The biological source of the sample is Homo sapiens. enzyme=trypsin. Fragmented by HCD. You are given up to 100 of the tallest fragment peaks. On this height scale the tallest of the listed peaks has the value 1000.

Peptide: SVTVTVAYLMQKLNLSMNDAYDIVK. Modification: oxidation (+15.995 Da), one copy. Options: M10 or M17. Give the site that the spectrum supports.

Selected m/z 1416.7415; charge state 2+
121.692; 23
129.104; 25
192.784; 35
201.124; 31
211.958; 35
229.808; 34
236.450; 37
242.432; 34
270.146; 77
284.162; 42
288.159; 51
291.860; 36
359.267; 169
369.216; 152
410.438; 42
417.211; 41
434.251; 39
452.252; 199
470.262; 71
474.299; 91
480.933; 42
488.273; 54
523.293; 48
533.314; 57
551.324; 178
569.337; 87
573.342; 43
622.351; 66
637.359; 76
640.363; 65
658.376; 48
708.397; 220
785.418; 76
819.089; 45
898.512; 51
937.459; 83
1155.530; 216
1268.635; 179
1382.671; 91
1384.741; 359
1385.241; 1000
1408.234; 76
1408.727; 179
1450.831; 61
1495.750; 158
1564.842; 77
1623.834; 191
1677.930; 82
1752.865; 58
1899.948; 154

It is on M10, making the peptide SVTVTVAYLM[Oxidation]QKLNLSMNDAYDIVK. The signal assigned to y10 at 1155.530, y11 at 1268.635 and y14 at 1623.834 is compatible with M10 and not with M17.

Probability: 0.99
Annotated peaks:
129.104  y1-H2O
201.124  internal VT
270.146  b3-H2O
288.159  b3
359.267  y3
369.216  b4-H2O
470.262  b5-H2O
474.299  y4
488.273  b5
569.337  b6-H2O
637.359  y5
640.363  b7-H2O
658.376  b7
708.397  y6
937.459  y8
1155.530  y10
1268.635  y11
1382.671  y12
1384.741  precursor-CH4SO 2+
1385.241  precursor-CH4SO 2+ 13C
1408.234  precursor-NH3 2+
1408.727  precursor-NH3 2+ 13C
1495.750  y13
1564.842  b14
1623.834  y14
1677.930  b15